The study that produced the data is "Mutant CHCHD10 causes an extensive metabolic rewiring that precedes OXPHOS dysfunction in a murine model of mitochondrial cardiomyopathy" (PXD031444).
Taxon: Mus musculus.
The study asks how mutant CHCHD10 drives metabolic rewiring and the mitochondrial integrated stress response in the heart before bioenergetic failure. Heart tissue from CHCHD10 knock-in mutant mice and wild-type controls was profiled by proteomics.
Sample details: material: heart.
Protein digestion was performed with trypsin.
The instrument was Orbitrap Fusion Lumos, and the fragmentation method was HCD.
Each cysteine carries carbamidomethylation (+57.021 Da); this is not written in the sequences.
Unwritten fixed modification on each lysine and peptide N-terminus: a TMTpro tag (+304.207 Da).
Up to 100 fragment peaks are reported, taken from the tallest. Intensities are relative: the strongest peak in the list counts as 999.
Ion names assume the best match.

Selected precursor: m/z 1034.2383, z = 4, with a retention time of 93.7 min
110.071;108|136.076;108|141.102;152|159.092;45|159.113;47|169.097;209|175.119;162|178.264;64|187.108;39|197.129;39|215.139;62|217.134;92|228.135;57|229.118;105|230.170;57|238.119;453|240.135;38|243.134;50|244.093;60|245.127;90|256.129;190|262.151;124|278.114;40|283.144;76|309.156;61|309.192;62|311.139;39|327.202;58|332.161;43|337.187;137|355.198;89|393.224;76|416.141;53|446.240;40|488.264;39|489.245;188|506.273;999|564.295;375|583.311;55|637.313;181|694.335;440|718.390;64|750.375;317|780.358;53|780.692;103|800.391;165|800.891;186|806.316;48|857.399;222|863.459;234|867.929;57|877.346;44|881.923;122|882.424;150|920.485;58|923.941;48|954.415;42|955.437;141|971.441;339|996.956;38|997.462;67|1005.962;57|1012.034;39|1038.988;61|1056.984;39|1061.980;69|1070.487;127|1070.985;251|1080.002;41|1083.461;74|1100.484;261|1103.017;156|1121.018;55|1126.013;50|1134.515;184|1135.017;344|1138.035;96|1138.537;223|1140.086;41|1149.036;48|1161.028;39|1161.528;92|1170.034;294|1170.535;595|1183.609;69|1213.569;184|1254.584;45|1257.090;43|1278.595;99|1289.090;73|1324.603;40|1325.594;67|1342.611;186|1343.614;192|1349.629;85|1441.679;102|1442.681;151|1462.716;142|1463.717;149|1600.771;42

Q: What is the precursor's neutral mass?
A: First m/z − 1.00728, then × 4: 4132.924 Da.

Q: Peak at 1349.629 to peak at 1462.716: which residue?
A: The gap is 113.087, which matches leucine or isoleucine (L/I), residue mass 113.084.

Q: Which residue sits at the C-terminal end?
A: The residue is arginine (R).

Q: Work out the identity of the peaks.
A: 175.119 -> y1+ +R; 262.151 -> y2+ +S; 506.273 -> y4+ +PF; 637.313 -> y5+ +M; 694.335 -> y6+ +G; 857.399 -> y7+ +Y; 971.441 -> y8+ +N; 1100.484 -> y9+ +E; 1213.569 -> y10+ +L; 1342.611 -> y11+ +E; 1441.679 -> y12+ +V; 564.295 -> b3+ +GSD; 750.375 -> b4+ +W; 863.459 -> b5+ +L; 920.485 -> b6+ +G; 1278.595 -> b9+ +DQD; 1349.629 -> b10+ +A; 1462.716 -> b11+ +I; 800.391 -> b12++ +H; 881.923 -> b13++ +Y; 955.437 -> b14++ +M[Oxidation]; 1005.962 -> b15++ +T; 1070.487 -> b16++ +E; 1134.515 -> b17++ +Q; 1170.034 -> b18++ +A; 245.127 -> y2-NH3+; 488.264 -> y4-H2O+; 489.245 -> y4-NH3+; 954.415 -> y8-NH3+; 1083.461 -> y9-NH3+; 1324.603 -> y11-H2O+; 1325.594 -> y11-NH3+; 996.956 -> b15-H2O++; 1061.980 -> b16-NH3++; 1161.028 -> b18-H2O++; 1161.528 -> b18-NH3++; 1289.090 -> b21-NH3++; 141.102 -> int. AP-CO; 159.113 -> int. SV-CO; 169.097 -> int. AP; 187.108 -> int. SV; 215.139 -> int. EL-CO; 229.118 -> int. VE; 238.119 -> int. PAS-H2O; 240.135 -> int. APA; 243.134 -> int. EL; 244.093 -> int. DQ; 256.129 -> int. PAS; 278.114 -> int. NY; 332.161 -> int. PFS; 355.198 -> int. PASV; 416.141 -> int. GDQD; 583.311 -> int. PASVVE; 110.071 -> immonium H; 136.076 -> immonium Y; 159.092 -> immonium W; 800.891 -> b12++ isotope; 882.424 -> b13++ isotope; 997.462 -> b15-H2O++ isotope; 1070.985 -> b16++ isotope; 1135.017 -> b17++ isotope; 1170.535 -> b18++ isotope; 1343.614 -> y11+ isotope; 1442.681 -> y12+ isotope; 1463.717 -> b11+ isotope

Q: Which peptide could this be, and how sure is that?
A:
#1 GSDWLGDQDAIHYM[Oxidation]TEQAPASVVELENYGMPFSR (99%)